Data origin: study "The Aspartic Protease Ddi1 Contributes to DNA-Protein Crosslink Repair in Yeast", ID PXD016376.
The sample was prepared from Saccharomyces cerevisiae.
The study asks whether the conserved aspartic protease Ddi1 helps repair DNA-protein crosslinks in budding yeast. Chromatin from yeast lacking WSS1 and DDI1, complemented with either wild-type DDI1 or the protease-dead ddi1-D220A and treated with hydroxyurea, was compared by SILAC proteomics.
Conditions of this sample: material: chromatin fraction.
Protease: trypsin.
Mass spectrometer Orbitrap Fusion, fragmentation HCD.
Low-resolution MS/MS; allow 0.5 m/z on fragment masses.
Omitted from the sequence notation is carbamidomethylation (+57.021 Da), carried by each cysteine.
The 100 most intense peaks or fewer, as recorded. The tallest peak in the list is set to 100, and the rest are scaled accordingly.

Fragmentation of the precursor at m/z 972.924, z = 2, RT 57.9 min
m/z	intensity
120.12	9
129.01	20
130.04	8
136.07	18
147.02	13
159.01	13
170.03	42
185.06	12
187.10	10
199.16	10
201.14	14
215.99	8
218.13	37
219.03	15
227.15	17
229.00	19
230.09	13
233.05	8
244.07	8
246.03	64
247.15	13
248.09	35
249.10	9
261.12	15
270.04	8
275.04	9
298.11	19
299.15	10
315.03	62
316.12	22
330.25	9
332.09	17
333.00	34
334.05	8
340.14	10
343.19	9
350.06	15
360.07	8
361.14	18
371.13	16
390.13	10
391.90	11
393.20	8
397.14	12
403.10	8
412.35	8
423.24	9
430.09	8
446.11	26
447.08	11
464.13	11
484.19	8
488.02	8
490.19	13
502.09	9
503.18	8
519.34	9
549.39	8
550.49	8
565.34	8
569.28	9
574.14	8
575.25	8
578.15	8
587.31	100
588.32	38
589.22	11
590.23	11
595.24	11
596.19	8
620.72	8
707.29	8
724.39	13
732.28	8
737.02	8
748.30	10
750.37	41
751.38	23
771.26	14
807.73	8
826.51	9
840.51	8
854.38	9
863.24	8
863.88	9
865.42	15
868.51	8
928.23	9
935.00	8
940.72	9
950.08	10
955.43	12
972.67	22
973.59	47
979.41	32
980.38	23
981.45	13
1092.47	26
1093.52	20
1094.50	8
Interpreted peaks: 147.02 [y_1+] | 248.09 [y_2+] | 361.14 [y_3+] | 490.19 [y_4+] | 587.31 [y_5+] | 750.37 [y_6+] | 865.42 [y_7+] | 979.41 [y_8+] | 1092.47 [y_9+] | 246.03 [b_2+] | 333.00 [b_3+] | 464.13 [b_4+] | 595.24 [b_5+] | 129.01 [y_1-H2O+] | 343.19 [y_3-H2O+] | 569.28 [y_5-H2O+] | 229.00 [b_2-NH3+] | 315.03 [b_3-H2O+] | 446.11 [b_4-H2O+] | 578.15 [b_5-NH3+] | 707.29 [b_6-NH3+] | 218.13 [a_2+] | 136.07 [Imm-Y] | 588.32 [y_5+ isotope] | 751.38 [y_6+ isotope] | 980.38 [y_8+ isotope] | 1093.52 [y_9+ isotope]
Possible peptides:
#1 NMSMMEELNDYPEITK (confidence 0.99)
Mods: none
Formula: C81H129N19O30S3
Calculated monoisotopic mass: 1943.8315 Da
Explained intensity: 47%
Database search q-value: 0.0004
Taxon: Saccharomyces cerevisiae
Order taken from the database: N1-M2